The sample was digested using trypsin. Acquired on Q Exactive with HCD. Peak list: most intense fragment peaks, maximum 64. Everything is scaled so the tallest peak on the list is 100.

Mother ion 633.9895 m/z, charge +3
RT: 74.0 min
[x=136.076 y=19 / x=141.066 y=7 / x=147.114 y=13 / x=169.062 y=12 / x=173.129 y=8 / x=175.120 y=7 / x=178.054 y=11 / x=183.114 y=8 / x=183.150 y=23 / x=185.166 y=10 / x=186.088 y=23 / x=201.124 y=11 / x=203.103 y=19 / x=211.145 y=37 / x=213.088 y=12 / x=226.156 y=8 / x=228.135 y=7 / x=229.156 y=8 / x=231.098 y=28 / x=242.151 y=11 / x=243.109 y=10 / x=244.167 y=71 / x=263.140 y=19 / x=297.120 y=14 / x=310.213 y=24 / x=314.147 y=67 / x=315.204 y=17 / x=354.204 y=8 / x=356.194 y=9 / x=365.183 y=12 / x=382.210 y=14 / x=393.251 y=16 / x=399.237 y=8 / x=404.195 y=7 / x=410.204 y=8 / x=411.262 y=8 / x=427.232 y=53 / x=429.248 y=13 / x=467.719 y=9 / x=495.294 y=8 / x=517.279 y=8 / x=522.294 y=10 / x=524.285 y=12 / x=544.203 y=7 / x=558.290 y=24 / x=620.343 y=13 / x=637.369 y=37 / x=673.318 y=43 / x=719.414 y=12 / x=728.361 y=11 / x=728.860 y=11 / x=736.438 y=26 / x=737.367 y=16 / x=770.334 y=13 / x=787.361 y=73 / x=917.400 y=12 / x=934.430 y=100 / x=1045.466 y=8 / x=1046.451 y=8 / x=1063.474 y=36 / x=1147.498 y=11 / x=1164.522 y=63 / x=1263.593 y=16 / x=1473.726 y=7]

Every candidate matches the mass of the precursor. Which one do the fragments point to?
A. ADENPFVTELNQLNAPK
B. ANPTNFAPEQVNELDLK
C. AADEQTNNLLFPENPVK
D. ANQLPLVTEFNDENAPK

Option D, ANQLPLVTEFNDENAPK. Series b and y, matched ions: 4 for A, 2 for B, 1 for C and 20 for D.

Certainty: 99%
Marked peaks: 147.114 y1; 244.167 y2; 315.204 y3; 429.248 y4; 558.290 y5; 673.318 y6; 787.361 y7; 934.430 y8; 467.719 y8^2; 1063.474 y9; 1164.522 y10; 1263.593 y11; 1473.726 y13; 737.367 y13^2; 186.088 b2; 314.147 b3; 427.232 b4; 524.285 b5; 637.369 b6; 736.438 b7; 226.156 y2-H2O; 770.334 y7-NH3; 917.400 y8-NH3; 1045.466 y9-H2O; 1046.451 y9-NH3; 1147.498 y10-NH3; 728.361 y13-H2O^2; 728.860 y13-NH3^2; 169.062 b2-NH3; 297.120 b3-NH3; 410.204 b4-NH3; 620.343 b6-NH3; 719.414 b7-NH3; 399.237 a4; 173.129 int. VT-CO; 183.114 int. VT-H2O; 183.150 int. LP-CO; 201.124 int. VT; 203.103 int. TE-CO; 211.145 int. LP; 213.088 int. TE-H2O; 231.098 int. TE; 242.151 int. QL; 243.109 int. NQ; 310.213 int. PLV; 356.194 int. NQL; 411.262 int. PLVT